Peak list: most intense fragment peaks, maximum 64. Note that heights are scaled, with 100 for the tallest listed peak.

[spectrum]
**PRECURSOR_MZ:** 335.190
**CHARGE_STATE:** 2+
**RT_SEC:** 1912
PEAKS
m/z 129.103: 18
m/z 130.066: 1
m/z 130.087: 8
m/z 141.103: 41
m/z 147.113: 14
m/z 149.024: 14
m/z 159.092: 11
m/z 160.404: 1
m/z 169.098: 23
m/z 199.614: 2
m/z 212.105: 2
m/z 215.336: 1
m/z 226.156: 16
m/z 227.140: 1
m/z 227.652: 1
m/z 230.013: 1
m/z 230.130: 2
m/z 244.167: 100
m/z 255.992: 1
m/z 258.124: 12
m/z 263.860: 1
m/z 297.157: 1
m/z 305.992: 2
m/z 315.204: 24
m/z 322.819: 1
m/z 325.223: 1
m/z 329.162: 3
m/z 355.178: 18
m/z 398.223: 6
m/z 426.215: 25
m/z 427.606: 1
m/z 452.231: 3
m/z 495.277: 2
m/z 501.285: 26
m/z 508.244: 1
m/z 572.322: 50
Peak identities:
y1 +K	147.11
y2 +P	244.17
y3 +A	315.20
y4 +W	501.29
y5 +A	572.32
b2 +PA	169.10
b3 +W	355.18
b4 +A	426.22
y1-H2O	129.10
y1-NH3	130.09
y2-H2O	226.16
y2-NH3	227.14
a2	141.10
a4	398.22
int(AW-CO)	230.13
int(AW)	258.12
int(AWA)	329.16
imm(W)	159.09
Call: PAWAPK (near certain)
Modifications: none; Chemical formula: C33H48N8O7; Calculated mass: 668.3646 Da; Share of listed intensity explained: 91%; Source protein: Abl interactor 1 (ABI1, Q8IZP0); Position in protein: 440-445; Neutral mass: 668.365 Da

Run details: Sample species: Homo sapiens. Acquired with HCD fragmentation.